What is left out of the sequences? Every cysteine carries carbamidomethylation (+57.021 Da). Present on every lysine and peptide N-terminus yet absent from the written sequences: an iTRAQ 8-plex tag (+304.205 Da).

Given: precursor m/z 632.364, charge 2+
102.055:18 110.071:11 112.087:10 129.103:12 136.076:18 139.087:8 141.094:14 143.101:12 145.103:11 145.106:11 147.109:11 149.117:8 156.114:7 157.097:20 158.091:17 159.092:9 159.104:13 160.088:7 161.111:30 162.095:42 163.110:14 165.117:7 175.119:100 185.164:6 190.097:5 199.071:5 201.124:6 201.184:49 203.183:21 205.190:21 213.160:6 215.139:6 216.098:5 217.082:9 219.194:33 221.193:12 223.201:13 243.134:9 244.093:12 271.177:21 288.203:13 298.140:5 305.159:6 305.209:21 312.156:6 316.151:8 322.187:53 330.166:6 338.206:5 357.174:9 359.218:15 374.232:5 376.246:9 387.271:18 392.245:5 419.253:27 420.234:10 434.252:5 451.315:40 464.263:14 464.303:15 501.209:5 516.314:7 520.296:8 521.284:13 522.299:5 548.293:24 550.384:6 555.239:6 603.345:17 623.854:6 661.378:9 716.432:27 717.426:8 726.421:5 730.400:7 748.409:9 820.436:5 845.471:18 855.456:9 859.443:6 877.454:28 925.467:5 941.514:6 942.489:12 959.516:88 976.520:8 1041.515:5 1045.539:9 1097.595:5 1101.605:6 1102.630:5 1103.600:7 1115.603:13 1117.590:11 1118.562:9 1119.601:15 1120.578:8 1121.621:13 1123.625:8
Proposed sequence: NELSEVIR, 0.99
Modifications: only the fixed ones
Chemical formula: C47[13C]7H94N15[15N]O18
Matched intensity: 30%
Backbone bonds with an ion: 7 of 7
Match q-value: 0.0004
Organism: Phaeodactylum tricornutum
Stretches of unproven order: none
Peak annotations: {"E immonium": 102.055, "R-NH3 immonium": 112.087, "y(1)-NH3": 158.091, "y(1)": 175.119, "y(2)-NH3": 271.177, "y(2)": 288.203, "int SEV-H2O": 298.140, "int ELS-H2O": 312.156, "int SEV": 316.151, "int ELS": 330.166, "y(3)": 387.271, "b(1)": 419.253, "y(4)": 516.314, "a(2)": 520.296, "b(2)": 548.293, "y(5)": 603.345, "p-NH3(2+)": 623.854, "b(3)": 661.378, "y(6)": 716.432, "b(4)-H2O": 730.400, "b(4)": 748.409, "y(7)": 845.471, "b(5)-H2O": 859.443, "b(5)": 877.454, "b(6)": 976.520}

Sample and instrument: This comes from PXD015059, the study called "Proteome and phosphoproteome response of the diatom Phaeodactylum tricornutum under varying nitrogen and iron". Derived from Phaeodactylum tricornutum. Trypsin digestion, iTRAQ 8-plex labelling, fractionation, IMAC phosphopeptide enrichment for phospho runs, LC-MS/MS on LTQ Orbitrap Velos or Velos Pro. Protein cleavage by trypsin. Instrument used: LTQ Orbitrap Velos.